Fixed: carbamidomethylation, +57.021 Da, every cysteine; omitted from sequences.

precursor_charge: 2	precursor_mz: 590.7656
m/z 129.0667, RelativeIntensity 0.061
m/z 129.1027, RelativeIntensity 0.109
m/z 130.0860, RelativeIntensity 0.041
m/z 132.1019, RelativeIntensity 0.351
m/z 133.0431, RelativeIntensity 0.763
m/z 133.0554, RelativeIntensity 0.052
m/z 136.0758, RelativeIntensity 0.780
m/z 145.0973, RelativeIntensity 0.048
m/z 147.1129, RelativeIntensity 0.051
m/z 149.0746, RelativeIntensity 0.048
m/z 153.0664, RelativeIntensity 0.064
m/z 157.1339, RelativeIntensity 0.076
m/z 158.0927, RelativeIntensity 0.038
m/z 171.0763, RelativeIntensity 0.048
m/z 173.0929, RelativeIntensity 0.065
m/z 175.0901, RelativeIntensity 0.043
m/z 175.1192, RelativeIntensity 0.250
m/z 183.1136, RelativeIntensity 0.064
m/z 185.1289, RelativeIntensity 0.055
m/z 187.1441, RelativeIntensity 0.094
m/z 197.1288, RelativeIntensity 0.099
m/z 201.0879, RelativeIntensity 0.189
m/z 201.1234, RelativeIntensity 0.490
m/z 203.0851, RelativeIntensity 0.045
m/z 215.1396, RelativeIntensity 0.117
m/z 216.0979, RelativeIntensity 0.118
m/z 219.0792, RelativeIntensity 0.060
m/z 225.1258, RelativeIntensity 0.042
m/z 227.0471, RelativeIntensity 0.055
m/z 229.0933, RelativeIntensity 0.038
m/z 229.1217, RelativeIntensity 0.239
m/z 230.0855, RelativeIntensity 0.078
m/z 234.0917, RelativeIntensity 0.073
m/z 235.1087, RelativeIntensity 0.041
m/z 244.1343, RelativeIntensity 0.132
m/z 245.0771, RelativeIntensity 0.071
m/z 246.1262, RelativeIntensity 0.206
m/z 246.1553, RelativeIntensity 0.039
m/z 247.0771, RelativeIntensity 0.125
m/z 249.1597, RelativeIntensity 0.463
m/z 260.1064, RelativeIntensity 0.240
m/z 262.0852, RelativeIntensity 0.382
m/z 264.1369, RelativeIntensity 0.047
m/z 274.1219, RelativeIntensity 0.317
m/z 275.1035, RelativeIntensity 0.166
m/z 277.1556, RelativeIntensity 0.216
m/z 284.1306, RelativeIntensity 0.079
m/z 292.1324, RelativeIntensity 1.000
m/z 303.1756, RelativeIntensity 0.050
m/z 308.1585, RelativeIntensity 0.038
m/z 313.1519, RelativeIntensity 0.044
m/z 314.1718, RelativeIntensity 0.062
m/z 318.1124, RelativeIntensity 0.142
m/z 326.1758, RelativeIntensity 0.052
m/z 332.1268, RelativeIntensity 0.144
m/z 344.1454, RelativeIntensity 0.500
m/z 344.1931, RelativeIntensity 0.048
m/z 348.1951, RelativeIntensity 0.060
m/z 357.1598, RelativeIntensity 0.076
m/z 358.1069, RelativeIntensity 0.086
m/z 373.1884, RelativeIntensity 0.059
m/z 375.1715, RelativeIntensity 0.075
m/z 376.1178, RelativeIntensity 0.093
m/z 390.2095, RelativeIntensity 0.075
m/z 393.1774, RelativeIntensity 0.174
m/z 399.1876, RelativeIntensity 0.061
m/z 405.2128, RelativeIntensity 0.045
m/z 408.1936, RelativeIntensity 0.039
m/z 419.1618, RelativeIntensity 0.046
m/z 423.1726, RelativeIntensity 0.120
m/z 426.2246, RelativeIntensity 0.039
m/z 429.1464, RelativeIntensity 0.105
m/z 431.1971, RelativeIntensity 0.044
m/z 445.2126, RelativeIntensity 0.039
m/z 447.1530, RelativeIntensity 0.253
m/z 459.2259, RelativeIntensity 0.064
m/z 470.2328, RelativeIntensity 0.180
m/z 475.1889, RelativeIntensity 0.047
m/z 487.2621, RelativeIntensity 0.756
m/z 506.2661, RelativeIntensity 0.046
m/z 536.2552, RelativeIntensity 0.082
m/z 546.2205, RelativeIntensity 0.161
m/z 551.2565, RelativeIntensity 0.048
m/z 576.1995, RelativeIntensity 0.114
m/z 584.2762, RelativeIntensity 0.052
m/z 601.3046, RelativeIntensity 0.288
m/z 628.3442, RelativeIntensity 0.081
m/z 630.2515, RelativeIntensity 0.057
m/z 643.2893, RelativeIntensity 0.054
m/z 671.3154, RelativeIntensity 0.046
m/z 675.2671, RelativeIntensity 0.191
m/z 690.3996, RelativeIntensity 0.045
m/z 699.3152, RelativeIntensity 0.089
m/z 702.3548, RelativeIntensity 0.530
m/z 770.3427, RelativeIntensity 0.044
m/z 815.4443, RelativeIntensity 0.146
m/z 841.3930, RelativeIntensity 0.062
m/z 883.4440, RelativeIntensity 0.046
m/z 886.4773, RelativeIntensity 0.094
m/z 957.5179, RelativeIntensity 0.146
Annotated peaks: 132.1019 [y1 +L], 292.1324 [y2 +C], 393.1774 [y3 +T], 506.2661 [y4 +L], 229.1217 [b2 +VE], 344.1454 [b3 +D], 475.1889 [b4 +M], 546.2205 [b5 +A], 675.2671 [b6 +E], 274.1219 [y2-18], 375.1715 [y3-18], 770.3427 [b7-18], 201.1234 [a2], 314.1718 [internal AEL], 318.1124 [internal DMA], 332.1268 [internal MAE], 358.1069 [internal EDM-18], 376.1178 [internal EDM], 445.2126 [internal MAEL], 447.1530 [internal EDMA], 133.0431 [Imm-C(cam)]
Interpretation: VEDMAELTCL
Certainty: 0.99
Other contenders: none
Mods: only the fixed ones
Formula: C48H81N11O19S2
Cleavages seen: 8 of 9
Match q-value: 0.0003
Observed mass: 1179.517 Da
Specificity: one end was not made by the enzyme

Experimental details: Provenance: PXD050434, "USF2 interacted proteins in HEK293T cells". Sample species: Homo sapiens. Conditions of this sample: strain: HEK293T; material: cells; genotype: overexpression of GFP-USF2; treatment: GFP-Trap pull-down (bait GFP-USF2); extract: GFP-Trap eluate. Proteins were digested with trypsin. The spectra come from Orbitrap Exploris 240, and fragmentation was by HCD.